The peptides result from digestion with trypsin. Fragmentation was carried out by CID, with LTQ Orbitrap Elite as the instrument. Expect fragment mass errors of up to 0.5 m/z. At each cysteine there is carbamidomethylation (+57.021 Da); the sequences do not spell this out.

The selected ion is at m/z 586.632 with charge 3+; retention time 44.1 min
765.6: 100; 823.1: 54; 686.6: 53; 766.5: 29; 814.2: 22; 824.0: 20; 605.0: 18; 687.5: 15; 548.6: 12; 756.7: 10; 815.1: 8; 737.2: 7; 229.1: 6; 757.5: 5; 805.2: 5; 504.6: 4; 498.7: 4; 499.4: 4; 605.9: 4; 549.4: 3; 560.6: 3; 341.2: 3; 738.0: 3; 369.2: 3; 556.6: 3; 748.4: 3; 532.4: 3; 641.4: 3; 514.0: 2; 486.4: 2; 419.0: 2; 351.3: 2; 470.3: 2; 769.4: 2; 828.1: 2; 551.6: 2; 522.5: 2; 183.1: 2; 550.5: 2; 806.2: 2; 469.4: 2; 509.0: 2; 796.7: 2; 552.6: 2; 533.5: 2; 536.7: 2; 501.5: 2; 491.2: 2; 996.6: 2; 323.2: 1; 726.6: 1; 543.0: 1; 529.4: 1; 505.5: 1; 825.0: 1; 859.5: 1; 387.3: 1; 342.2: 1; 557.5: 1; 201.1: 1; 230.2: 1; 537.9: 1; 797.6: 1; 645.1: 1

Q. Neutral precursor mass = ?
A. The neutral mass is 1756.874 Da, from (m/z − 1.00728) × 3.

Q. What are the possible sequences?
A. IDGTYIVNLQNDQHK [confident]

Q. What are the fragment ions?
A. 229.1 b2 | 369.2 b4-H2O | 498.7 y8^2 | 532.4 b5-H2O | 548.6 y9^2 | 605.0 y10^2 | 641.4 y5 | 686.6 y11^2 | 737.2 y12^2 | 756.7 y13-H2O^2 or y13-NH3^2 | 765.6 y13^2 | 814.2 y14-H2O^2 | 823.1 y14^2

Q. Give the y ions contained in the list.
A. y5, y8, y9, y10, y11, y12, y13 and y14.

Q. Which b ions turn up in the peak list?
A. b2.

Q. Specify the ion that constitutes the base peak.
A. Peak at m/z 765.6, assigned y13^2: the last 13 residues (GTYIVNLQNDQHK), charge 2+.